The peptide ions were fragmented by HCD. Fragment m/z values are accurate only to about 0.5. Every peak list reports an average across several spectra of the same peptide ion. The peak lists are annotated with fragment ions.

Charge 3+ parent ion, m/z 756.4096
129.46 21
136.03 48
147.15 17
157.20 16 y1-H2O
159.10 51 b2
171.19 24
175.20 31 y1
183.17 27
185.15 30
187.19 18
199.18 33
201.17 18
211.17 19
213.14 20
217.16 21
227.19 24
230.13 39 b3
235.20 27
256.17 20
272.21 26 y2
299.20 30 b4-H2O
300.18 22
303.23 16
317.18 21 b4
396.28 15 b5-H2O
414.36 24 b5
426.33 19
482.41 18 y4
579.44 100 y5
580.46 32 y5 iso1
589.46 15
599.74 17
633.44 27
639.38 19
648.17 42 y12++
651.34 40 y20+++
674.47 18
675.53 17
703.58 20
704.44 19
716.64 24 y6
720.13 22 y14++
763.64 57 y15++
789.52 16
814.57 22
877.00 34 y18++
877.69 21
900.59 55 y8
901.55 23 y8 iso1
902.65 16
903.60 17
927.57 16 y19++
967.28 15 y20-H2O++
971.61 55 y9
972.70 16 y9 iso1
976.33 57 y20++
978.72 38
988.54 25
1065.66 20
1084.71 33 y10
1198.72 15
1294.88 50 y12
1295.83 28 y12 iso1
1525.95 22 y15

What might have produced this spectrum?
#1 SAASPTGAVSGSPILASPHPPLPR | 0.99

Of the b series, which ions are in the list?
b2, b3, b4 and b5.